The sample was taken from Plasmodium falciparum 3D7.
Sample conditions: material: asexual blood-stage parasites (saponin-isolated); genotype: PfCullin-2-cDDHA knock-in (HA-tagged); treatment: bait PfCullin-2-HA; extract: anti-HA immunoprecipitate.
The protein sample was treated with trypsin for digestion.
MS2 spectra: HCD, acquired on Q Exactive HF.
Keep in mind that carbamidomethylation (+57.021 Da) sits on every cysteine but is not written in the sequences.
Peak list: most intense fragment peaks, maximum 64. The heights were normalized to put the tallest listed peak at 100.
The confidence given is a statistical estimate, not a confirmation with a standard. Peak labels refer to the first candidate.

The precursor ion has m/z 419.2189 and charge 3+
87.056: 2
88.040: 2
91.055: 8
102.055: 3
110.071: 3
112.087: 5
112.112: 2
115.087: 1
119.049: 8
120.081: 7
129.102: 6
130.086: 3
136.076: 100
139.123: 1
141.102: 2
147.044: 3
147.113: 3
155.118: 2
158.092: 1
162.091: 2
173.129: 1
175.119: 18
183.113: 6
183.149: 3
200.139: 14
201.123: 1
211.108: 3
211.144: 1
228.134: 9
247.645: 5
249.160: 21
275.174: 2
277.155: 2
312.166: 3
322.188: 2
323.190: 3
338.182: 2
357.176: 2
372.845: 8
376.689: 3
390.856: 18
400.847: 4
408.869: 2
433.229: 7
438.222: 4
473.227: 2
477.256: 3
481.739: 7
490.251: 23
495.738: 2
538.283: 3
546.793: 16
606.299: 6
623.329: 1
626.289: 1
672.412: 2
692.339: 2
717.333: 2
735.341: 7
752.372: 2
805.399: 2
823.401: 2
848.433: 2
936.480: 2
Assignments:
136.076 Imm-Y
490.251 y7²⁺
249.160 a2
175.119 y1
546.793 y8²⁺
200.139 LN-CO internal
228.134 LN internal
735.341 y5-NH3
433.229 y6²⁺
481.739 y7-NH3²⁺
606.299 y4-NH3
112.087 Imm-R-NH3
247.645 y3²⁺
477.256 y3-NH3
102.055 Imm-E
376.689 y5²⁺
312.166 y4²⁺
538.283 y8-NH3²⁺
752.372 y5
848.433 y6-NH3
87.056 Imm-N
277.155 b2
357.176 NLE internal
158.092 y1-NH3
623.329 y4
Candidates: {"YLNLEEYRR": "near certain"}
Modifications: none
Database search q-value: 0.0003
Observed mass: 1254.635 Da